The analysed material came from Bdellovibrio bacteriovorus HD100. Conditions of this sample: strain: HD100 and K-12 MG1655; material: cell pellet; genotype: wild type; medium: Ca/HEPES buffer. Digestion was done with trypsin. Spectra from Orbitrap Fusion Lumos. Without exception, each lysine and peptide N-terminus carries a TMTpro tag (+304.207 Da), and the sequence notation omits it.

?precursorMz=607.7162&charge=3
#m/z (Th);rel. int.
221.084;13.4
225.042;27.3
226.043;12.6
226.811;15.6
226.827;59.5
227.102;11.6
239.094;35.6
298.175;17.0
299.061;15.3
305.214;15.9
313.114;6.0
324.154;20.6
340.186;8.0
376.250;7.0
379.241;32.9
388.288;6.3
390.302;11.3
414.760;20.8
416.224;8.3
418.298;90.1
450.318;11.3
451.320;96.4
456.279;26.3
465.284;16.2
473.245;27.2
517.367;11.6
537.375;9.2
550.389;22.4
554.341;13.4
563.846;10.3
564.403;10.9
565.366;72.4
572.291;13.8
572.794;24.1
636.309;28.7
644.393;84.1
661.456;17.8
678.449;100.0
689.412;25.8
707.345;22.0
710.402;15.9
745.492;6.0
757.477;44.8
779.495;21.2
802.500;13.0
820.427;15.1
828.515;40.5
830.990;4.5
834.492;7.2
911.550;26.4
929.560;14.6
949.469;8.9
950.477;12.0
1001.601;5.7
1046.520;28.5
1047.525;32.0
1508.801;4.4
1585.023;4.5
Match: LPELATLTAGVK (almost certain)
Modifications: only the fixed ones
Mass error: -0.0 ppm
Matched intensity: 42%
Source protein: VWFA domain-containing protein (Bd1483, Q6MMY6)
Precursor neutral mass: 1820.127 Da
Stretches of unproven order: P2-E3, A9-G10
Interpreted peaks: intact tag = 305.21 | int PEL = 340.19 | a1+ = 390.30 | b1+ = 418.30 | y1+ = 451.32 | y2+ = 550.39 | b3+ = 644.39 | y4+ = 678.45 | b4+ = 757.48 | y5+ = 779.50 | b5+ = 828.52 | b6-H2O+ = 911.55 | b6+ = 929.56